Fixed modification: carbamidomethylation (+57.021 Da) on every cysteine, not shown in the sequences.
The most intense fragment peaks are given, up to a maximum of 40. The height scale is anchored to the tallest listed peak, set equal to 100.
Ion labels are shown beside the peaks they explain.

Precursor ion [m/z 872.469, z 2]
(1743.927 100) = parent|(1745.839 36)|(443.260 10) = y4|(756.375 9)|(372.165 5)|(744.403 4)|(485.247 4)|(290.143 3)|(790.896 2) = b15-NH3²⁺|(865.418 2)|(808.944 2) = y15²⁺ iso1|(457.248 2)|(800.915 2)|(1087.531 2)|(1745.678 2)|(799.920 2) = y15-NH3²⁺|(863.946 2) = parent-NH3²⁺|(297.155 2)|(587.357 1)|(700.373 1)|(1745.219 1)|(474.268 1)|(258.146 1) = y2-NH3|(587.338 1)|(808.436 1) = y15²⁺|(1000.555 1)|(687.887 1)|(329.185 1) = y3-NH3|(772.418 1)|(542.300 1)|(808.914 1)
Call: KLEKGEAIDGM[+15.9949]IPAQK (60%); QLSQELQAEKQKTGR (10%); something else (30%)
Likely co-fragmented peptide: YAHLSSEQNEIAIDR/2 at m/z 873.43, with y2 at 290.143; b3 at 372.165; y4 at 474.268; b4 at 485.247; y9 at 1087.531

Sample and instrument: Proteins were digested with trypsin. The experiment used timsTOF Pro as its mass spectrometer.